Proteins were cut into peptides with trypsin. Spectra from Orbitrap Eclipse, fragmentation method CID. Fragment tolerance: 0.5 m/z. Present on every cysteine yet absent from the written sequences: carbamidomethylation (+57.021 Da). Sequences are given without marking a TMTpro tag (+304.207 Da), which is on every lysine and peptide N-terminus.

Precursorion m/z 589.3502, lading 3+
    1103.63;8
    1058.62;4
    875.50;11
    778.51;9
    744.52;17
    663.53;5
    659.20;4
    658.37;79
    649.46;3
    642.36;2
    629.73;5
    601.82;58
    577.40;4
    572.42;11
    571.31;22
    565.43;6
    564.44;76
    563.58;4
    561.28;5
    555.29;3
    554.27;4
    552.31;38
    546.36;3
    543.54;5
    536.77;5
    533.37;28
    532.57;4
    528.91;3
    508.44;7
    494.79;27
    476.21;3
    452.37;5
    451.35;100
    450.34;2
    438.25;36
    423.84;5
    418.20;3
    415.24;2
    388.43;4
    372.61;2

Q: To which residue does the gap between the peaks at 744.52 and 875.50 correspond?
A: The gap is 130.98, which matches methionine (M), residue mass 131.04.

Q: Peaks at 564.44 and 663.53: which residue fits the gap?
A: It works out to 99.09, which fits valine (V) (residue mass 99.07).

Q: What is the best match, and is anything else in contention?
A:
1) DIPNMLDVLK - very high, 99%

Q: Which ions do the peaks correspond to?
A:
b5(2+)	438.25
y1	451.35
y1+i	452.37
b6(2+)	494.79
b2	533.37
b7(2+)	552.31
y2	564.44
y2+i	565.43
b8(2+)	601.82
b9-H2O(2+)	649.46
b9(2+)	658.37
y3	663.53
b4	744.52
y4	778.51
b5	875.50
b7	1103.63

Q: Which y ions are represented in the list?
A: y1, y2, y3 and y4.

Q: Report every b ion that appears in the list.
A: b2, b4, b5, b6, b7, b8 and b9.

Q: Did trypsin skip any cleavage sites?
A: The peptide contains none.